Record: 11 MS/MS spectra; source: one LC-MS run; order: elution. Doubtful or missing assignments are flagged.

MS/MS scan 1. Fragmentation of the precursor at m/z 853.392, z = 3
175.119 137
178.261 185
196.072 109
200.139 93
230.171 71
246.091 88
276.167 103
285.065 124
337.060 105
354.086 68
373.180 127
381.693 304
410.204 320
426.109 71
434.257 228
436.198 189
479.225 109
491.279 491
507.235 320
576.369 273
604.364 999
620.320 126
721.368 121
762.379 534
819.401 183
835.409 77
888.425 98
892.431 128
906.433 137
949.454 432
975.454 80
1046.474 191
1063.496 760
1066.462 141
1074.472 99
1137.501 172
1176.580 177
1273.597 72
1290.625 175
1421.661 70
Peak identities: b3 604.364, y10 1063.496, b2 491.279, y9 949.454, y4 507.235, a3 576.369, b1 434.257, y10-NH3 1046.474, y3 436.198, y11 1176.580, y12 1290.625, y1 175.119, y8 892.431, y5 620.320, y6 721.368, y2 276.167, y7 835.409, y12-NH3 1273.597
Possible identities:
  [TMTpro]-EGIC[Carbamidomethyl]GS[Dehydrated]C[Carbamidomethyl]AM[Oxidation]NINGGNTLAC[Carbamidomethyl]TR (strong, 85%)
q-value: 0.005

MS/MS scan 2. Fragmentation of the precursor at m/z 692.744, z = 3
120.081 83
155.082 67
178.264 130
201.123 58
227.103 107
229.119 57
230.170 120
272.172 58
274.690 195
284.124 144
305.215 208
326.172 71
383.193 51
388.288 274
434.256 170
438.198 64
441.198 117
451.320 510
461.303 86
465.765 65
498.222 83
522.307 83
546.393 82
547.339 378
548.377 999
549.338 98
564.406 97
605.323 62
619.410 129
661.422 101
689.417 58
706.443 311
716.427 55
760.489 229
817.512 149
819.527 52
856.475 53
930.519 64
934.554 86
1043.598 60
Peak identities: y2 548.377, y1 451.320, y4 706.443, b4 760.489, intact tag 305.215, y2^2+ 274.690, b5 817.512, int GPE 284.124, y3 619.410, int PEVD 441.198, int PE 227.103, int DLK[TMTpro] 661.422, y6 934.554, b7^2+ 522.307, int LK[TMTpro] 546.393, int PEV 326.172, int GP 155.082, b7 1043.598, int IS 201.123, y4-NH3 689.417, int DL 229.119, int K[TMTpro]GPE 716.427, y5 819.527, int GPEV 383.193
Possible identities:
  VDLK[TMTpro]GPEVDISAPK[TMTpro] (very strong, 99%)
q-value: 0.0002

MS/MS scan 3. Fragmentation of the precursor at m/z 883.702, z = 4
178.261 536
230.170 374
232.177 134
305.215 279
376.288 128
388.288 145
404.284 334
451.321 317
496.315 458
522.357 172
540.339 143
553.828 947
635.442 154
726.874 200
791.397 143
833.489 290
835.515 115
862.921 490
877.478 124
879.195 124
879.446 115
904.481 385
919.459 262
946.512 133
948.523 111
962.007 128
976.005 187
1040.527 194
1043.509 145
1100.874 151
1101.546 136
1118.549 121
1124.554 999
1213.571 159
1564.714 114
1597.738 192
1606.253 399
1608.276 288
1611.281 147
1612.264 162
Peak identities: y7^2+ 553.828, b9^2+ 862.921, y6^2+ 496.315, y13^2+ 904.481, b1 404.284, y1 451.321, intact tag 305.215, b10^2+ 919.459, y10^2+ 726.874, b12^2+ 1040.527, b11^2+ 976.005, y2 522.357, b15^2+ 1213.571, y3 635.442, y21^3+ 1043.509, b4^2+ 540.339, y11^2+ 791.397, a1 376.288, precursor-H2O^4+ 879.195, y5 835.515, precursor-NH3^4+ 879.446
Possible identities:
  [TMTpro]-VNK[TMTpro]EC[Carbamidomethyl]C[Carbamidomethyl]H[Oxidation]GDLLEC[Carbamidomethyl]ADDRAELAK[TMTpro] (moderate, 70%)

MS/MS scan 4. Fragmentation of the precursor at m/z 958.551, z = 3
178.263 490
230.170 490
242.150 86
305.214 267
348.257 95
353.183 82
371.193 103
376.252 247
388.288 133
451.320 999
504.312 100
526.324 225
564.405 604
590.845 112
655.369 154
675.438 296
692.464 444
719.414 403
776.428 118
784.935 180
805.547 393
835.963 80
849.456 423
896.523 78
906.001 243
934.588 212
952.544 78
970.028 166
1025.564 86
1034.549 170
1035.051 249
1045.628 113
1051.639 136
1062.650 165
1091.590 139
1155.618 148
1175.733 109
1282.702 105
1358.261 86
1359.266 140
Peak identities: y1 451.320, y2 564.405, y3 692.464, y4 805.547, y3-NH3 675.438, intact tag 305.214, b12^2+ 1035.051, y5 934.588, y6 1062.650, y6-NH3 1045.628, y7 1175.733, int ELQ 371.193, int LQ 242.150, int ELQ-H2O 353.183, precursor-H2O^3+ 952.544
Possible identities:
  ALK[TMTpro]DEEK[TMTpro]M[Oxidation]ELQEIQLK[TMTpro] (strong, 90%)
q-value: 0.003

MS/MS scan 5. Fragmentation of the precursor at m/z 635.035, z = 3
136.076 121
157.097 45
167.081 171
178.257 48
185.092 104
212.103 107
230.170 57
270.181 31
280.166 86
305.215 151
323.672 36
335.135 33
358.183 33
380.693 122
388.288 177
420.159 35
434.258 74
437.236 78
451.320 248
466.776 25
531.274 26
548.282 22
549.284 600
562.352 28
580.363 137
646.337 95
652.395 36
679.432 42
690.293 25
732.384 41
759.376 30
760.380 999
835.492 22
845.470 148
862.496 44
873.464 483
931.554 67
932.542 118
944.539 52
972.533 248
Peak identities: b4 760.380, b2 549.284, b5 873.464, b6 972.533, y1 451.320, int PS[Dehydrated] 167.081, intact tag 305.215, a5 845.470, int PN 212.103, b3 646.337, int PS[Dehydrated]I 280.166, b1 434.258, y6 931.554, a6 944.539, a4 732.384, y3 652.395, b2-H2O 531.274
Possible identities:
  [TMTpro]-EDPNLVPS[Dehydrated]ISNK[TMTpro] (moderate, 80%)

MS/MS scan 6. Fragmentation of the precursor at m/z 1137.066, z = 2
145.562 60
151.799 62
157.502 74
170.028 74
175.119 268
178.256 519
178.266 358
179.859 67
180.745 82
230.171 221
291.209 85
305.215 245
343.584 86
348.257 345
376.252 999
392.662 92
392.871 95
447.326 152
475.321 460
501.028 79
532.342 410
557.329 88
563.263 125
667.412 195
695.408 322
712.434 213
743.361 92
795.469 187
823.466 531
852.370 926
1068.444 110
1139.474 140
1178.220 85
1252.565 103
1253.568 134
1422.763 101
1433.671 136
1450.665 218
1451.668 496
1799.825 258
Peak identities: b1 376.252, y7 852.370, b5 823.466, b2 475.321, b3 532.342, a1 348.257, b4 695.408, y1 175.119, intact tag 305.215, y13 1450.665, a4 667.412, a5 795.469, a2 447.326, y10 1139.474, y11 13C 1253.568, y4 563.263, y9 1068.444, y11 1252.565
Possible identities:
  [TMTpro]-AVGYQPTLATDMGTMQER (very strong, 99%)
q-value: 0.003

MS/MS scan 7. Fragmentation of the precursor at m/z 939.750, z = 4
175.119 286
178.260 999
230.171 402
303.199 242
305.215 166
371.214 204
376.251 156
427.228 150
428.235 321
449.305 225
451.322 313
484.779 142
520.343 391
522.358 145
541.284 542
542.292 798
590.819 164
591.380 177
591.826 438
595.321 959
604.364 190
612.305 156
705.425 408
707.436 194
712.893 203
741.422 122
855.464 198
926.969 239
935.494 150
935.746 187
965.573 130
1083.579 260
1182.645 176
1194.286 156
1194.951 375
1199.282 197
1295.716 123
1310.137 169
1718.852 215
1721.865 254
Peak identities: b7^2+ 542.292, b8^2+ 591.826, b5^2+ 428.235, b7 1083.579, b14^2+ 926.969, b4^2+ 371.214, b10^2+ 712.893, b5 855.464, b3 604.364, precursor-NH3^4+ 13C 935.746, b8 1182.645, intact tag 305.215, precursor-NH3^4+ 935.494, b6^2+ 484.779, b9 1295.716, b4 741.422
Possible identities:
  [TMTpro]-LGEHNIDVLEGNEQFINAAK[TMTpro]IITHPNFN (strong, 90%)
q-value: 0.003

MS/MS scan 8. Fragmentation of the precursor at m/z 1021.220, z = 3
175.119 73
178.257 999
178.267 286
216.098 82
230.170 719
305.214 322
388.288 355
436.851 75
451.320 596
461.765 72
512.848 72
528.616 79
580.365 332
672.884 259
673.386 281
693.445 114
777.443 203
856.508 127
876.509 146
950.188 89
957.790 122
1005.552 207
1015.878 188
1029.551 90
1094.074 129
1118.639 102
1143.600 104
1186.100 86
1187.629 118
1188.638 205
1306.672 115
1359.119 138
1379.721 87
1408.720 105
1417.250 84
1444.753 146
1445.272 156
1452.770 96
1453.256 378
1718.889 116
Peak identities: y1 451.320, y2 580.365, intact tag 305.214, y8^2+ 13C 673.386, y8^2+ 672.884, b6 1005.552, b4 777.443, b5 876.509, y4 856.508, y3 693.445, b7 1118.639, b2 216.098
Possible identities:
  TNEK[TMTpro]VELQELNDRFANYIEK[TMTpro] (very strong, 99%)
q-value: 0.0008

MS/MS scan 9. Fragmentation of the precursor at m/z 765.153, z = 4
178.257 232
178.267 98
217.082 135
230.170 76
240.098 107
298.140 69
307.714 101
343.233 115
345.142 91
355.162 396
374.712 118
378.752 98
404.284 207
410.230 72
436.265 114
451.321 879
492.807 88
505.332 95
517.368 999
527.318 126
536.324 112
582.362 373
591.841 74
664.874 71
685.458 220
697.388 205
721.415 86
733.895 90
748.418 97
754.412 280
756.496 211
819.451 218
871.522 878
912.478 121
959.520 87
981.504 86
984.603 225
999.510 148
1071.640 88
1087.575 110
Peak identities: b2 517.368, y1 451.321, b6 871.522, int PAAD 355.162, y2 582.362, y4 754.412, b7 984.603, b4 685.458, b5 756.496, b1 404.284, y3 697.388, y7 999.510, int SE 217.082, y6 912.478, int SEQ 345.142, b8 1071.640, y7-H2O 981.504
Possible identities:
  [TMTpro]-VIPAADLSEQISTAGTEASGTGN[Deamidated]MK[TMTpro] (very strong, 99%)
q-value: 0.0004

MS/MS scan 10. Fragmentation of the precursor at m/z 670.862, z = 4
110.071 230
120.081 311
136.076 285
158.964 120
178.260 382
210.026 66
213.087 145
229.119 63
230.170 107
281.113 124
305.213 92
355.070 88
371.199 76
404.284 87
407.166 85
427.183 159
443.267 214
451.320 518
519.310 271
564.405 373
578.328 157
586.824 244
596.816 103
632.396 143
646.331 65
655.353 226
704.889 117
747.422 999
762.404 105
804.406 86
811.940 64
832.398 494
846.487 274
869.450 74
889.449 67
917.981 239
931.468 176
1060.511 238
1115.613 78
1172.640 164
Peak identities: b4 747.422, y1 451.320, y2 564.405, b5 846.487, b2 519.310, y7^2+ 586.824, y13^2+ 917.981, immonium H 110.071, y8^2+ 655.353, y7 1172.640, int DVPD 427.183, int PD 213.087, b3 632.396, y9^2+ 704.889, y10^2+ 762.404, intact tag 305.213, b1 404.284, int HGPD 407.166, y6 1115.613, y12^2+ 869.450, b14^2+ 889.449, y11^2+ 811.940, int DI 229.119
Possible identities:
  [TMTpro]-VDIDVPDVDVHGPDW[Oxidation]HLK[TMTpro] (weak, 40%)
  [TMTpro]-VDIDVPDVDVHGPDWH[Oxidation]LK[TMTpro] (very weak, 25%)
  [TMTpro]-VDIDVPDVDVHGP[Oxidation]DWHLK[TMTpro] (very weak, 5%)
Same sequence; the site is what is uncertain.

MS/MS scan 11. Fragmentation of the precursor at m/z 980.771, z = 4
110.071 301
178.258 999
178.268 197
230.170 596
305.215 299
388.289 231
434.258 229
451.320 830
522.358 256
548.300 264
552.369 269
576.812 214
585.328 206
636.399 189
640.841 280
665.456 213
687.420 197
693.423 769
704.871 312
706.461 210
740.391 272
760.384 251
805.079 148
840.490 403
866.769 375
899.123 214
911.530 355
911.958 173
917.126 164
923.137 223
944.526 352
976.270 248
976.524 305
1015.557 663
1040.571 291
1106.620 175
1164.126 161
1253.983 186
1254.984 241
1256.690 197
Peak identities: y1 451.320, y4 693.423, y5 840.490, y6 911.530, precursor-NH3^4+ 976.524, intact tag 305.215, y7 1040.571, y2 522.358, precursor-H2O^4+ 976.270, b1 434.258, y3 636.399
Possible identities:
  [TMTpro]-EESGK[TMTpro]M[Oxidation]QGTLEDQIISAN[Deamidated]PLLEAFGNAK[TMTpro] (weak, 45%)
  [TMTpro]-EESGK[TMTpro]M[Oxidation]QGTLEDQIISANPLLEAFGNAK[TMTpro] selected as M+1 (very weak, 15%)
  [TMTpro]-EESGK[TMTpro]M[Oxidation]QGTLEDQ[Deamidated]IISANPLLEAFGNAK[TMTpro] (very weak, 10%)
  [TMTpro]-EESGK[TMTpro]M[Oxidation]Q[Deamidated]GTLEDQIISANPLLEAFGNAK[TMTpro] (very weak, 10%)
A deamidated peptide is hard to tell from a heavier isotope of the unmodified one.

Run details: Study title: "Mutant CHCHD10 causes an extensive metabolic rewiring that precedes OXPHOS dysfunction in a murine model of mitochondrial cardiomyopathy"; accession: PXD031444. The sample under study is from Mus musculus. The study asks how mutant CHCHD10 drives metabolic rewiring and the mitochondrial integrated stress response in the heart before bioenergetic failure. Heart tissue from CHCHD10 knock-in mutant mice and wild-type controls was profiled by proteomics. The sample: material: heart. The digest was prepared with trypsin. MS/MS on Orbitrap Fusion Lumos, fragmentation by HCD.